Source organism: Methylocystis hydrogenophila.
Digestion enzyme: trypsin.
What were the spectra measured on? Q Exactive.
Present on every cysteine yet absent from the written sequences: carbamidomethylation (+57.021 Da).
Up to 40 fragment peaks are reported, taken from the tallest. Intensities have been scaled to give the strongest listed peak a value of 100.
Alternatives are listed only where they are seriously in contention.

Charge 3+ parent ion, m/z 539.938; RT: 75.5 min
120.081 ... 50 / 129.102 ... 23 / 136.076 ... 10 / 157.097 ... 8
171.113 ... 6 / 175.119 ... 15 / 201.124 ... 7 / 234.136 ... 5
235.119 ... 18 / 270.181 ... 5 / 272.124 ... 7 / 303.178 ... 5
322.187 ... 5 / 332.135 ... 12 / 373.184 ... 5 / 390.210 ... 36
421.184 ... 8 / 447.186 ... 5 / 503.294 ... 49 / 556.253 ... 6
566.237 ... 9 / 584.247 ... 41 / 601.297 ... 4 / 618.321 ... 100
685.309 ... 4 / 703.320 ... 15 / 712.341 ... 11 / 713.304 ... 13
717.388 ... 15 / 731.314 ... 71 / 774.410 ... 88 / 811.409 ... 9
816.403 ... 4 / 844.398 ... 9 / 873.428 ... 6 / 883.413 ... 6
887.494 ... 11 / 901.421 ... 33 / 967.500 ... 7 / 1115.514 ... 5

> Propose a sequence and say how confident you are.
HPDAYFLGVDLSQR
Certainty: very strong, 99%

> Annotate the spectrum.
120.081	immonium F
129.102	int(GV-CO)
136.076	immonium Y
157.097	int(GV)
171.113	int(LG)
175.119	y1
201.124	int(LS)
235.119	b2
270.181	int(LGV)
272.124	int(GVD)
303.178	y2
332.135	b3-H2O
373.184	y3-NH3
390.210	y3
421.184	b4
447.186	int(PDAY)
503.294	y4
556.253	a5
566.237	b5-H2O
584.247	b5
601.297	y5-NH3
618.321	y5
703.320	a6
713.304	b6-H2O
717.388	y6
731.314	b6
774.410	y7
816.403	a7
844.398	b7
873.428	a8
883.413	b8-H2O
887.494	y8
901.421	b8
1115.514	b10